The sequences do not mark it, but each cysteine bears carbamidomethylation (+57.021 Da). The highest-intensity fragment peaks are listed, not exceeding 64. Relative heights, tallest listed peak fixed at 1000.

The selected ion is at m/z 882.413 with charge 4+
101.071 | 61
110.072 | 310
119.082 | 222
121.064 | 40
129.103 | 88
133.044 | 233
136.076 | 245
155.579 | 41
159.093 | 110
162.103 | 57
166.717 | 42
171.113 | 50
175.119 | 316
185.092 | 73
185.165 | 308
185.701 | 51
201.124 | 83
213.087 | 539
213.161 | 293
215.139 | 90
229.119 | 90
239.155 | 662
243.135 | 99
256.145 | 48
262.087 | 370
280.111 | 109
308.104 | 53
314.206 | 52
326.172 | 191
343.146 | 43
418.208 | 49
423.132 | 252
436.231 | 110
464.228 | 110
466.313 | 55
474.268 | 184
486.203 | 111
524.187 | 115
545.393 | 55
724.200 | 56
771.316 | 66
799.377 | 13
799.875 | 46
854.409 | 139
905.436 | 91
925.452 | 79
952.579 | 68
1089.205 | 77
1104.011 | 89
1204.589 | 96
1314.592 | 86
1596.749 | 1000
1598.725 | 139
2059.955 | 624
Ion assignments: 175.119 = y_1 +R, 474.268 = y_4 +IAD, 854.409 = y_7 +HQD, 925.452 = y_8 +A, 1596.749 = y_14, 2059.955 = y_19, 1104.011 = y_20++ +F, 213.161 = b_2 +IV, 314.206 = b_3 +T, 1598.725 = y_28-NH3++, 185.165 = a_2, 185.092 = PD-CO internal, 201.124 = VT internal, 213.087 = PD internal, 229.119 = DI internal, 262.087 = TC internal, 326.172 = PDI internal, 423.132 = CFD internal, 464.228 = PTAGH internal, 486.203 = PDIC internal, 101.071 = imm. Q, 110.072 = imm. H, 133.044 = imm. C(cam), 159.093 = imm. W
Top candidate: IVTCFDVPDICFPTAGHPWSTEAAHQDIADR
ID confidence: probable
Also possible: -
Chemical formula: C155H228N42O49S2 | Calculated monoisotopic mass: 3525.6082 Da | Bonds covered: 9 of 30 | Residues whose order the peaks leave open: I1-V2, C4-C11, P13-H17, P18-A23, H25-D27, I28-D30

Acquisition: Sample details: material: cell pellet. Enzyme: trypsin. The mass spectrometer was Q Exactive.